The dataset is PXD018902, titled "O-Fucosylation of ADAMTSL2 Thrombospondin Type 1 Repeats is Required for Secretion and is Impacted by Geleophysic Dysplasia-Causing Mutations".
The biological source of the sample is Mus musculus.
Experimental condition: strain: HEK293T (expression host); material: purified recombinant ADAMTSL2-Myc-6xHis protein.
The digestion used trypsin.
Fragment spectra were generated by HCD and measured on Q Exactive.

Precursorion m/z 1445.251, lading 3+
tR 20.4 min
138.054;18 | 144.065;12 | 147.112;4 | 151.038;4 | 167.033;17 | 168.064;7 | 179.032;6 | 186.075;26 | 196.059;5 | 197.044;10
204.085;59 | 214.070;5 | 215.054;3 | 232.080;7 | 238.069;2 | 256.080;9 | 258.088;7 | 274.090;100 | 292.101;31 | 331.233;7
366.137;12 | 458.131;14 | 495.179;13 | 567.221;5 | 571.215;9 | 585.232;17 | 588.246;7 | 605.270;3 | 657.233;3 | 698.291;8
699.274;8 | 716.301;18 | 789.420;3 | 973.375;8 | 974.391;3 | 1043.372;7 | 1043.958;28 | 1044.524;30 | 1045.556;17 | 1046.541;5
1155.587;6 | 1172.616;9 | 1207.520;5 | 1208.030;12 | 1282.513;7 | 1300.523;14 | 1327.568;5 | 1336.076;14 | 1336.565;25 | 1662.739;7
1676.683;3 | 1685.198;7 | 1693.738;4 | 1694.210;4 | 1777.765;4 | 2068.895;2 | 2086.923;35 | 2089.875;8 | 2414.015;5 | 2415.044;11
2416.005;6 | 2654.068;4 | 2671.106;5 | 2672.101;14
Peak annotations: no assignments
Proposed peptide: unknown
Observed mass: 4332.731 Da